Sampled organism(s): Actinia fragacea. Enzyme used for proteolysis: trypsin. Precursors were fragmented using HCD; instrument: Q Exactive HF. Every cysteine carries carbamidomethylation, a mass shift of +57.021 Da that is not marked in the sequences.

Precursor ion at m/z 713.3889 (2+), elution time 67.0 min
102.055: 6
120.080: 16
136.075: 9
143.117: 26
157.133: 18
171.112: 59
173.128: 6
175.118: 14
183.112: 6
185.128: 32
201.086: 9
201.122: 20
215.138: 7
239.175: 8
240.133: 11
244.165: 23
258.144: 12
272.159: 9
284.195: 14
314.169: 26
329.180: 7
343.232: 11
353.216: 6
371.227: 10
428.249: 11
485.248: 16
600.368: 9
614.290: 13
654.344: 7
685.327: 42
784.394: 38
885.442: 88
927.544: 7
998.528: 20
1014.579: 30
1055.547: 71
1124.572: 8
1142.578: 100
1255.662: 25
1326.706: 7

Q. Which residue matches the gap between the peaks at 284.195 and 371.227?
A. Taking the difference yields 87.032, in agreement with serine (S), residue mass 87.032.

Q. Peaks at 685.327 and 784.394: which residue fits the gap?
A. Gap: 99.067 | Match: valine (V) | Residue mass: 99.068

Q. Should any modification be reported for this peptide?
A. No modification to report.

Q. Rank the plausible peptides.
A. {"VALSGLTVAEYFR": "99%"}

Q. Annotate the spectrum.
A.
| m/z | ion |
|---|---|
| 102.06 | immonium E |
| 120.08 | immonium F |
| 136.08 | immonium Y |
| 143.12 | a2 |
| 157.13 | int(AL-CO) |
| 171.11 | b2 |
| 173.13 | int(LS-CO) |
| 175.12 | y1 |
| 183.11 | int(LS-H2O) |
| 185.13 | int(AL) |
| 201.09 | int(AE) |
| 201.12 | int(LS) |
| 215.14 | int(LT) |
| 240.13 | int(LSG-H2O) |
| 258.14 | int(LSG) |
| 272.16 | int(ALS) |
| 284.20 | b3 |
| 329.18 | int(ALSG) |
| 343.23 | a4 |
| 353.22 | b4-H2O |
| 371.23 | b4 |
| 428.25 | b5 |
| 485.25 | y3 |
| 614.29 | y4 |
| 685.33 | y5 |
| 784.39 | y6 |
| 885.44 | y7 |
| 998.53 | y8 |
| 1055.55 | y9 |
| 1124.57 | y10-H2O |
| 1142.58 | y10 |
| 1255.66 | y11 |
| 1326.71 | y12 |

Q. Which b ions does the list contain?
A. b2, b3, b4 and b5.

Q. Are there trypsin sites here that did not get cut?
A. The peptide contains none.

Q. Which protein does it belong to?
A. ATP synthase subunit beta (LOC116305101, A0A6P8IV21, Actinia tenebrosa), residues 310 to 322.

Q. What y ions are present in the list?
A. y1, y3, y4, y5, y6, y7, y8, y9, y10, y11 and y12.